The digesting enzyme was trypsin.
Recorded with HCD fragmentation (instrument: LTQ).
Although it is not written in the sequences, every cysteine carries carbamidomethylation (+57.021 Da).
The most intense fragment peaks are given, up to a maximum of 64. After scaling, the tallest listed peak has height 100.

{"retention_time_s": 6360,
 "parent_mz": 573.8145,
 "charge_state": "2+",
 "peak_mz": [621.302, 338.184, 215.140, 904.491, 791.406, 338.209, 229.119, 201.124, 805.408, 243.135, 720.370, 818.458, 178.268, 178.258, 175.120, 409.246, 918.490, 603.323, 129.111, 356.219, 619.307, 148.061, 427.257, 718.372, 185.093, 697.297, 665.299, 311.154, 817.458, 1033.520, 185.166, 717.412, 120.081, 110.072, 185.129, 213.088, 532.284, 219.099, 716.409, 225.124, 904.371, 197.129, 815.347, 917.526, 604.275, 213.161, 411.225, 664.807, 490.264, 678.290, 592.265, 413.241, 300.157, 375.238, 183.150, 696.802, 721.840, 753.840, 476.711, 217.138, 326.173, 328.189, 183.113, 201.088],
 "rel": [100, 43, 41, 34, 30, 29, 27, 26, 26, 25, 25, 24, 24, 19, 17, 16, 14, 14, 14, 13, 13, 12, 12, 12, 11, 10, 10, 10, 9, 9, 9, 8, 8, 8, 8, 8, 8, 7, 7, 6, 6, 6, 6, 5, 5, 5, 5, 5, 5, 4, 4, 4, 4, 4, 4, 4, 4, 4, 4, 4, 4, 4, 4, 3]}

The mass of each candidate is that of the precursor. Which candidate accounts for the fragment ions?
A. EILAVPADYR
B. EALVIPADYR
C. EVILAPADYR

EILAVPADYR, choice A. b and y ions with a match: 10 for A, 6 for B and 7 for C.

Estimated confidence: 99%
Peak labels: 175.120 is y1+, 185.129 is internal LA, 197.129 is internal VP, 215.140 is a2+, 225.124 is b2-H2O+, 243.135 is b2+, 311.154 is y5++, 338.184 is y2+, 338.209 is b3-H2O+, 356.219 is b3+, 409.246 is b4-H2O+, 427.257 is b4+, 604.275 is y5-NH3+, 621.302 is y5+, 720.370 is y6+, 791.406 is y7+, 904.491 is y8+